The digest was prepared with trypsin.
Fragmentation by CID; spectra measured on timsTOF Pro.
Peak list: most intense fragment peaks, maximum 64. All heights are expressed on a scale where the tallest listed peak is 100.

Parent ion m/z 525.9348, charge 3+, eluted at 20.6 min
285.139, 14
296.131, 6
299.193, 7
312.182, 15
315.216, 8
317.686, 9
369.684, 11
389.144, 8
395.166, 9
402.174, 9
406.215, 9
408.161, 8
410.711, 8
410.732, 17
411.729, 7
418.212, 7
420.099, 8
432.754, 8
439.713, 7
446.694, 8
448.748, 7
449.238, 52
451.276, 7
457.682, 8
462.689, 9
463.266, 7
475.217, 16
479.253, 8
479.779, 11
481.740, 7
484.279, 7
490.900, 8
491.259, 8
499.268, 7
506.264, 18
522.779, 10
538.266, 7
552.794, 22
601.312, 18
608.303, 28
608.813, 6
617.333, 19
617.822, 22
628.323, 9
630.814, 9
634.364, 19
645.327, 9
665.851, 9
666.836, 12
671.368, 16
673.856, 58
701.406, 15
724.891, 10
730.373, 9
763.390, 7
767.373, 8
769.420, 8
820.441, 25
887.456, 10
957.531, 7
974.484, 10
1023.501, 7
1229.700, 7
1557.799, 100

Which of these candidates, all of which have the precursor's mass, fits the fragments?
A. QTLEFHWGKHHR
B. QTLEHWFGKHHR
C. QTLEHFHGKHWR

Best fit: A

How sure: near certain, 99%
Explained peaks:
y2 312.182
y5++ 317.686
b6-H2O++ 369.684
y6++ 410.732
y3 449.238
y7++ 479.253
internal-TLEF 491.259
y8++ 552.794
b5-H2O 601.312
y9-H2O++ 608.303
y5-NH3 617.333
y5 634.364
y10++ 673.856
y6 820.441